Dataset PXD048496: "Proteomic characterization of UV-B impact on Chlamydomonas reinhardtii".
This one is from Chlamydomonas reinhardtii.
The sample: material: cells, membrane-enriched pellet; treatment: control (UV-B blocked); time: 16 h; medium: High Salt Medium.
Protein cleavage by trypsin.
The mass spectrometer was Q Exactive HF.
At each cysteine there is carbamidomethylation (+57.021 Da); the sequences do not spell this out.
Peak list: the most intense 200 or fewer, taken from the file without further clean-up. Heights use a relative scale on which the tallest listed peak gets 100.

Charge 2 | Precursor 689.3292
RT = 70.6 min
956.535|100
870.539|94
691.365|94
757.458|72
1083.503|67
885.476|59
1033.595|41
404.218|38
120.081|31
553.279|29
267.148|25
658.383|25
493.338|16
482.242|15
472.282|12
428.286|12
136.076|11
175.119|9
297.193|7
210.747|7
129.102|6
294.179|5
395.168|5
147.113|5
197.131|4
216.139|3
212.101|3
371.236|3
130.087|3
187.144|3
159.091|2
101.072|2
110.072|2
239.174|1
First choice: FFSSENLAGMFK 90%
Precursor error: +0.3 ppm; Matched intensity: 23%; Cleavages seen: 5 of 11; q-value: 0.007; Protein match: Uncharacterized protein (CHLRE_03g146167v5, A8J2X8); Location: 209-220; Order not fixed by the main ion series: S3-L7, G9-M10
Annotation: 147.113 is y1, 294.179 is y2, 482.242 is y4, 553.279 is y5, 1083.503 is y10, 129.102 is y1-H2O, 130.087 is y1-NH3, 267.148 is a2, 120.081 is immonium F